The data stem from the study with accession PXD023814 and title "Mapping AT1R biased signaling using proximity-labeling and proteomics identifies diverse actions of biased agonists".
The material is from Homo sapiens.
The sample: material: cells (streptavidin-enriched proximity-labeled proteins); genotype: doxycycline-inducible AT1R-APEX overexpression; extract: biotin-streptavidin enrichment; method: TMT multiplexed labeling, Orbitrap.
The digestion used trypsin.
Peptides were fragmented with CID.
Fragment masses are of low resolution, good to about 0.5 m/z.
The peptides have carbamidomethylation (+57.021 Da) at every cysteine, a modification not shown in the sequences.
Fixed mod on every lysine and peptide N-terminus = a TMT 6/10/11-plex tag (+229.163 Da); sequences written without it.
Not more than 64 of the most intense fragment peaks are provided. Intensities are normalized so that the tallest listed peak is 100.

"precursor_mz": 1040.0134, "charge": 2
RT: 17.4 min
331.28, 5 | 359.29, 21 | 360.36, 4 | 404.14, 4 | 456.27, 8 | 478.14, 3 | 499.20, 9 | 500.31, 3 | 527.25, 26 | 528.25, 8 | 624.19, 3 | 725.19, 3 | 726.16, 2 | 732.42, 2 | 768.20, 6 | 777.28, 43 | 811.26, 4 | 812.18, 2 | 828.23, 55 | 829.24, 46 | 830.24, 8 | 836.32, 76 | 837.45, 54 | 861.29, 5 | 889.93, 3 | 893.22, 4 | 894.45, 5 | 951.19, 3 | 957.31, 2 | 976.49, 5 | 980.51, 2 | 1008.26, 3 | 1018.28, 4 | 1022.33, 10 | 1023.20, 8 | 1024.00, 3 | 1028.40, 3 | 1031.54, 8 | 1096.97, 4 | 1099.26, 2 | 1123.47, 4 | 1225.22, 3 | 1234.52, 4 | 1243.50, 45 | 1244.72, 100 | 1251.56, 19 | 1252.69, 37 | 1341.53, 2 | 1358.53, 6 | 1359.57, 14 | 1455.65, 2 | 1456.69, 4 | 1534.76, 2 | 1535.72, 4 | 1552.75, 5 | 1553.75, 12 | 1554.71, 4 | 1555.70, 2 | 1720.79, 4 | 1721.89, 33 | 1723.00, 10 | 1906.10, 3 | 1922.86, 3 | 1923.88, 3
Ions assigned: 404.14 = y4, 828.23 = y8, 957.31 = y9 +E, 1028.40 = y10 +A, 1243.50 = y13 +GSA, 1358.53 = y14 +N[+0.9840], 1455.65 = y15 +P, 1552.75 = y16 +P, 777.28 = y16++, 1720.79 = y18 +PA, 359.29 = b1 +E, 456.27 = b2 +P, 527.25 = b3 +A, 624.19 = b4 +P, 836.32 = b6 +PN[+0.9840], 980.51 = b8 +GS, 1251.56 = b11 +AAE, 811.26 = y8-NH3, 1341.53 = y14-NH3, 1534.76 = y16-H2O, 1535.72 = y16-NH3, 1234.52 = b11-NH3, 331.28 = a1, 499.20 = a3, 360.36 = b1 M+1, 528.25 = b3 M+1, 812.18 = y8-NH3 M+1
Top candidate: EPAPPN[+0.9840]GSAAEPPTEAASR [99%]
PTMs: deamidation on N6; Molecular formula: C85[13C]4H140N23[15N]O33; Calculated monoisotopic mass: 2078.0119 Da; Precursor error: +0.2 ppm; Share of listed intensity explained: 47%; Backbone bonds with an ion: 11 of 18; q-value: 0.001; Source protein: Paralemmin-1 (PALM, O75781); Organism: Homo sapiens; Precursor neutral mass: 2078.012 Da; Residues whose order the peaks leave open: G7-S8, P12-E15, A16-R19